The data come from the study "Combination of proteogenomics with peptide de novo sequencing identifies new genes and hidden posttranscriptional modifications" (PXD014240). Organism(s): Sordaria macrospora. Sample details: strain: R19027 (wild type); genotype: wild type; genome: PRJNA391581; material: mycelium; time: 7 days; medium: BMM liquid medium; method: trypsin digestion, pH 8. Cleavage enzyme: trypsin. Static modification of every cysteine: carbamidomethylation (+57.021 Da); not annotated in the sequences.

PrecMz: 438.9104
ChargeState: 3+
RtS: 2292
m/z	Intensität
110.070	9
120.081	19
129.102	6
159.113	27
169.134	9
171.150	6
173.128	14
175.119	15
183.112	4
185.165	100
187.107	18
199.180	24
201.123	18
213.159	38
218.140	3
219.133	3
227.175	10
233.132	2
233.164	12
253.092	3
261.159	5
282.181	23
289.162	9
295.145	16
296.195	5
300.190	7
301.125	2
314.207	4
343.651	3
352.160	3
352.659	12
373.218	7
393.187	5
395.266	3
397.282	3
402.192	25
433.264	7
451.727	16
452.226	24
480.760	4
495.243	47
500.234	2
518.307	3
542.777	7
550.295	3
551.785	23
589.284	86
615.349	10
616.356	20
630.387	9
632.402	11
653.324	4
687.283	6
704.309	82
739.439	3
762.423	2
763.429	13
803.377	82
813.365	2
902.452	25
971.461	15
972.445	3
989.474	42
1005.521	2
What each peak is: 185.165 a2, 589.284 y4, 704.309 y5, 803.377 y6, 495.243 y8++, 989.474 y8, 213.159 b2, 159.113 internal-SV-CO, 402.192 y6++, 902.452 y7, 199.180 internal-LL-CO, 452.226 y3, 551.785 y9++, 282.181 internal-LSV-H2O, 201.123 internal-LS, 187.107 internal-SV, 451.727 y7++, 295.145 y4++, 971.461 y8-H2O, 175.119 y1, 173.128 internal-LS-CO, 352.659 y5++, 227.175 internal-LL, 289.162 y2, 110.070 Imm-H, 542.777 y9-H2O++, 300.190 internal-LSV, 687.283 y5-NH3, 296.195 internal-LLS-H2O, 393.187 y6-H2O++, 314.207 internal-LLS, 183.112 internal-LS-H2O, 972.445 y8-NH3, 352.160 internal-VDH, 253.092 internal-DH, 395.266 b4-H2O, 343.651 y5-H2O++
Suggested sequence: VLLSVVDHYNR, probability 99%
Mods: none; Elemental formula: C59H95N17O17; Monoisotopic mass: 1313.7092 Da; Precursor mass error: +0.1 ppm; Cleavages seen: 9 of 10; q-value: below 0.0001; Protein's organism: Sordaria macrospora; Neutral mass: 1313.709 Da; Order taken from the database: V1-L2